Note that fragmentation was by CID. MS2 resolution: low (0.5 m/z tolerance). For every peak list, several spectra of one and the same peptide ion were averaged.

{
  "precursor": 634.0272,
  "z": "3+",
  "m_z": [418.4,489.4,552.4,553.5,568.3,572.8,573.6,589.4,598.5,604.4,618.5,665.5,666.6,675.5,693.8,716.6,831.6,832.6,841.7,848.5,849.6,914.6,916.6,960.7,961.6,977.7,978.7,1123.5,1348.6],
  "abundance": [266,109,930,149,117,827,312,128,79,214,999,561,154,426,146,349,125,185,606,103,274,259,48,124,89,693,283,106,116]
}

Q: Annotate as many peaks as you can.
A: 418.4 is b1; 489.4 is b2; 552.4 is y2; 553.5 is y2 13C; 589.4 is y8-H2O(2+); 598.5 is y8(2+); 618.5 is b9(2+) or b3; 665.5 is y3; 666.6 is y3 13C; 716.6 is b11-H2O(2+); 1348.6 is b10

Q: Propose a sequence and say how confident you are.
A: [iTRAQ8plex]-LAESAADC[Carbamidomethyl]ILTK[iTRAQ8plex]
Match confidence: secure